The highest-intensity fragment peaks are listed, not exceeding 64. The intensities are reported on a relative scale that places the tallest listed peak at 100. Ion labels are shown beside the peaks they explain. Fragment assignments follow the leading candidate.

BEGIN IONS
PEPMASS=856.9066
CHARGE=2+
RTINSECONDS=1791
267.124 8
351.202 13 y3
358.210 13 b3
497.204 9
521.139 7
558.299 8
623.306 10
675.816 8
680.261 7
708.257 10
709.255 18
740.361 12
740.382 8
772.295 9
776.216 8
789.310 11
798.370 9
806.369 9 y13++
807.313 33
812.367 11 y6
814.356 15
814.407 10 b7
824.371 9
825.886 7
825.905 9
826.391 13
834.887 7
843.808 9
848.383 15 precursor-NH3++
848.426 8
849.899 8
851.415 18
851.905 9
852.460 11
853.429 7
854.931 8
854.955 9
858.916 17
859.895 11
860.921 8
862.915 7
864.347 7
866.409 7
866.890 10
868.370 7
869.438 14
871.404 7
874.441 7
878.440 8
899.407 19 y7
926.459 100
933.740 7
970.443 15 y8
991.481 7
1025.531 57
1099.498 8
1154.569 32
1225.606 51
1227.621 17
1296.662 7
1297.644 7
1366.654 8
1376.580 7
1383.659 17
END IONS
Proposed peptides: {"TKQEQQASC(pam)TWFGK": "90%"}
Calculated mass: 1711.7988 Da
Precursor error: -0.1 ppm
Explained intensity: 12%
Backbone bonds with an ion: 6 of 13
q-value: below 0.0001
Protein: Peripheral plasma membrane protein CASK (CASK, O14936)

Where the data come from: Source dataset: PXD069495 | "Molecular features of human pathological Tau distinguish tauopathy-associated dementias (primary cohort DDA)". This sample is of Homo sapiens origin. Recorded for this sample: material: cerebral cortex; clinical group: Alzheimer disease; extract: sarkosyl-insoluble fraction. Proteins were subjected to digestion with trypsin. Run on timsTOF Pro.